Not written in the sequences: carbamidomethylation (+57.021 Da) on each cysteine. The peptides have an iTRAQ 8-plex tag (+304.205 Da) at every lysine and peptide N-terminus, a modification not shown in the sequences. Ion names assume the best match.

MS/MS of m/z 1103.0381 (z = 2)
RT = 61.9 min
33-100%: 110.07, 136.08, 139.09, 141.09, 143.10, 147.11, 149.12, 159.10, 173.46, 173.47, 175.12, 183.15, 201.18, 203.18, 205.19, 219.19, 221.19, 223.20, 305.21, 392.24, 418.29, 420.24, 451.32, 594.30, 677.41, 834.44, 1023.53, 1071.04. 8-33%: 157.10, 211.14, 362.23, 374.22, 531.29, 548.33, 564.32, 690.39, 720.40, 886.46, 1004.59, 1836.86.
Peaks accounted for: 175.12: y(1), 548.33: y(4), 690.39: y(6), 1023.53: y(9), 392.24: b(1), 594.30: b(3), 531.29: y(4)-NH3, 1071.04: parent-CH4SO++, 136.08: imm Y
Interpretation: SSDQEM(ox)AIFGEAAPYLR
Conf.: high
Chemical formula: C89[13C]7H149N24[15N]O32S
Error: -5.0 ppm
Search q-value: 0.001
Observed mass: 2204.062 Da
Order not fixed by the main ion series: S2-D3, Q4-I8, F9-E11, P14-L16

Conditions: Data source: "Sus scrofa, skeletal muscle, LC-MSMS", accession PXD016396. In terms of species, the sample is from Sus scrofa domesticus. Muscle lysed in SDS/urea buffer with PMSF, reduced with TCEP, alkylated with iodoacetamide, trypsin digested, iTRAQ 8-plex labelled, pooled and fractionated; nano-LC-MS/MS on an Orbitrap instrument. The sample: run type: fraction series; strain: Duroc x Landrace x Large White crossbred; material: longissimus dorsi skeletal muscle; multiplexed diets: control (1.31% lysine), lysine deficiency (0.83% lysine), lysine rescue, pooled reference; fraction: 12. The peptides result from digestion with trypsin. Setup: Orbitrap Fusion, HCD.